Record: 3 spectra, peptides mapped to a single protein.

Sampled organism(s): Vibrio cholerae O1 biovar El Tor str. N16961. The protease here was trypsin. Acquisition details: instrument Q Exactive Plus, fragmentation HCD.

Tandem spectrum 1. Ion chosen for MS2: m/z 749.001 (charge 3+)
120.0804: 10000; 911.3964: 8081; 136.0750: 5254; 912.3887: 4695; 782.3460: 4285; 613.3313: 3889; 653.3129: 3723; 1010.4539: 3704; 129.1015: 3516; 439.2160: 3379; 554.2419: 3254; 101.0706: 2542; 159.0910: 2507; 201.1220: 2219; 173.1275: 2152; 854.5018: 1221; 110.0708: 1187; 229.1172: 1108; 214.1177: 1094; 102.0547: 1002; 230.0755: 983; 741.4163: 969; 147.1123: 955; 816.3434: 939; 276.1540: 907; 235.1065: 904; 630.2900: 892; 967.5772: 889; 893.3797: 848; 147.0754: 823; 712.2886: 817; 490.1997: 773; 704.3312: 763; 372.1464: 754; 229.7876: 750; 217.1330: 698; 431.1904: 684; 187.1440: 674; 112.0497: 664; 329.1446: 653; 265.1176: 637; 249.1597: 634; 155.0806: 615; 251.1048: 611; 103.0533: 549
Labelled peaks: 147.1123 is y1 +K, 276.1540 is y2 +E, 439.2160 is y3 +Y, 554.2419 is y4 +D, 653.3129 is y5 +V, 782.3460 is y6 +E, 911.3964 is y7 +E, 1010.4539 is y8 +V, 214.1177 is b2 +VN, 329.1446 is b3 +D, 630.2900 is b6 +GPF, 816.3434 is b8 +AD, 129.1015 is y1-H2O, 893.3797 is y7-H2O, 155.0806 is int. GP, 173.1275 is int. TV-CO, 201.1220 is int. TV, 229.1172 is int. VE, 230.0755 is int. ND, 431.1904 is int. PFAD, 102.0547 is immonium E, 120.0804 is immonium F, 136.0750 is immonium Y
Best hit: VNDGPFADFNGTVEEVDYEK (0.99)

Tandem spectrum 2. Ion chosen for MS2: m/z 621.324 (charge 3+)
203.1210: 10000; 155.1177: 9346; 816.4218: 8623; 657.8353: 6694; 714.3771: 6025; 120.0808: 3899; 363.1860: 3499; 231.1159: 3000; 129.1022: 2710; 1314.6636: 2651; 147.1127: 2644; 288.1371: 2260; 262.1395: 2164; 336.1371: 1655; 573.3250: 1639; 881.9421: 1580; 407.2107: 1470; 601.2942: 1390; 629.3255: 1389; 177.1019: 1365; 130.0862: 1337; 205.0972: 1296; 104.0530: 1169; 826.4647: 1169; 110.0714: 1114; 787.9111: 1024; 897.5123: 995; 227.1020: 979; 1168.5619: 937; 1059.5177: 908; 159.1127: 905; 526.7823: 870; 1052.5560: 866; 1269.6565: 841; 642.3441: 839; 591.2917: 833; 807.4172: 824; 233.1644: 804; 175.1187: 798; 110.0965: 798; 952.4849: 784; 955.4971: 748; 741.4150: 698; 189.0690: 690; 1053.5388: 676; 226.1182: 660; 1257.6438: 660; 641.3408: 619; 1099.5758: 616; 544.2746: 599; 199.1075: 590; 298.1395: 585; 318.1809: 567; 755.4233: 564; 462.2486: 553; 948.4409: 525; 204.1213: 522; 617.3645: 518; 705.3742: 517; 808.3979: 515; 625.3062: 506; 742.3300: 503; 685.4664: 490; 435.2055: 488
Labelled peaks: 147.1127 is y1 +K, 262.1395 is y2 +D, 363.1860 is y3 +T, 573.3250 is y5 +PI, 741.4150 is y7 +PA, 897.5123 is y8 +R, 1099.5758 is y10 +SD, 1257.6438 is y12 +GT, 629.3255 is y12^2+, 1314.6636 is y13 +G, 657.8353 is y13^2+, 714.3771 is y14^2+ +I, 787.9111 is y15^2+ +F, 816.4218 is y16^2+ +G, 881.9421 is y17^2+ +M, 231.1159 is b2 +VM, 288.1371 is b3 +G, 435.2055 is b4 +F, 129.1022 is y1-H2O, 130.0862 is y1-NH3, 705.3742 is y14-H2O^2+, 807.4172 is y16-H2O^2+, 203.1210 is a2, 407.2107 is a4, 177.1019 is int. GF-CO, 189.0690 is int. MG, 205.0972 is int. GF, 318.1809 is int. GFI, 336.1371 is int. MGF, 104.0530 is immonium M, 120.0808 is immonium F
Best hit: VMGFIGGTSDRPAPITDK (0.99)

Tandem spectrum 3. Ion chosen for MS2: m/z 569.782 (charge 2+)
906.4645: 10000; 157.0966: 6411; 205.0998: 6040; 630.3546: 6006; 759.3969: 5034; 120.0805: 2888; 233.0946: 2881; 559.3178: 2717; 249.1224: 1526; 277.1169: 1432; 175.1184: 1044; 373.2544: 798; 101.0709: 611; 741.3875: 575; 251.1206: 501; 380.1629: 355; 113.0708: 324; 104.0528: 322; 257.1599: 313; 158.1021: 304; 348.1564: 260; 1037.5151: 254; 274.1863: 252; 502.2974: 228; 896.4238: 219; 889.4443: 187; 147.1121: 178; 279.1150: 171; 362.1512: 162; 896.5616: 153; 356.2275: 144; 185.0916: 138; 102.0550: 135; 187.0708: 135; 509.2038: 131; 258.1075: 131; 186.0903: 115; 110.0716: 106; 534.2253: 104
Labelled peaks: 175.1184 is y1 +R, 274.1863 is y2 +V, 373.2544 is y3 +V, 502.2974 is y4 +E, 559.3178 is y5 +G, 630.3546 is y6 +A, 759.3969 is y7 +E, 906.4645 is y8 +F, 233.0946 is b2 +TM, 380.1629 is b3 +F, 509.2038 is b4 +E, 257.1599 is y2-NH3, 356.2275 is y3-NH3, 741.3875 is y7-H2O, 889.4443 is y8-NH3, 362.1512 is b3-H2O, 205.0998 is a2, 187.0708 is int. GE, 249.1224 is int. FE-CO, 251.1206 is int. MF-CO, 258.1075 is int. EAG, 277.1169 is int. FE, 279.1150 is int. MF, 348.1564 is int. FEA, 102.0550 is immonium E, 104.0528 is immonium M, 120.0805 is immonium F
Best hit: TMFEAGEVVR (0.99)

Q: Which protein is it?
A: Transcription termination/antitermination protein NusG (nusG, Q9KV35).

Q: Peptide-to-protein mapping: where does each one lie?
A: VMGFIGGTSDRPAPITDK (89-106), TMFEAGEVVR (126-135), VNDGPFADFNGTVEEVDYEK (136-155).

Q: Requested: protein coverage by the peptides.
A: In residues: 48 of 182, or 26%.